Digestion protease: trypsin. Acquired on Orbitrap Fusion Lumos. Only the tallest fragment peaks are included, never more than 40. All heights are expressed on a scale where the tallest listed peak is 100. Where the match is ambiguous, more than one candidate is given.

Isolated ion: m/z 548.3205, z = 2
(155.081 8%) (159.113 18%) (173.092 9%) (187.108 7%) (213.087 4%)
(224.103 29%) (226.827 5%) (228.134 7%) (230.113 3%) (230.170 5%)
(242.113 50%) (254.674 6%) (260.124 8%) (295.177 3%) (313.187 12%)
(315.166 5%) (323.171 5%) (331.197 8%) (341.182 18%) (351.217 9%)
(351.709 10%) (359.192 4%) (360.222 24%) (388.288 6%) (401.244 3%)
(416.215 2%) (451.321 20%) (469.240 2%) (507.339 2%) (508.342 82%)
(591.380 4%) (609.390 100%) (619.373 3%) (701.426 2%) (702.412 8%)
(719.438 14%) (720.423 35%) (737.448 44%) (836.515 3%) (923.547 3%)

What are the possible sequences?
ATSVQTGK(tmtpro) (very strong)

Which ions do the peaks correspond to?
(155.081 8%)[b2-H2O] (159.113 18%)[int(SV-CO)] (173.092 9%)[b2] (187.108 7%)[int(SV)] (213.087 4%)[unknown]
(224.103 29%)[unknown] (226.827 5%)[unknown] (228.134 7%)[int(VQ)] (230.113 3%)[int(QT)] (230.170 5%)[unknown]
(242.113 50%)[b3-H2O] (254.674 6%)[unknown] (260.124 8%)[b3] (295.177 3%)[unknown] (313.187 12%)[unknown]
(315.166 5%)[int(SVQ)] (323.171 5%)[unknown] (331.197 8%)[a4] (341.182 18%)[b4-H2O] (351.217 9%)[unknown]
(351.709 10%)[unknown] (359.192 4%)[b4] (360.222 24%)[y4-H2O++] (388.288 6%)[unknown] (401.244 3%)[unknown]
(416.215 2%)[int(TSVQ)] (451.321 20%)[y1] (469.240 2%)[b5-H2O] (507.339 2%)[unknown] (508.342 82%)[y2]
(591.380 4%)[y3-H2O] (609.390 100%)[y3] (619.373 3%)[unknown] (701.426 2%)[unknown] (702.412 8%)[unknown]
(719.438 14%)[y4-H2O] (720.423 35%)[y4-NH3] (737.448 44%)[y4] (836.515 3%)[y5] (923.547 3%)[y6]

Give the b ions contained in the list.
b2, b3 and b4.

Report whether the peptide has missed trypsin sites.
No, none.

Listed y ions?
y1, y2, y3, y4, y5 and y6.

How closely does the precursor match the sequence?
+0.7 ppm, based on a calculated m/z of 548.3201.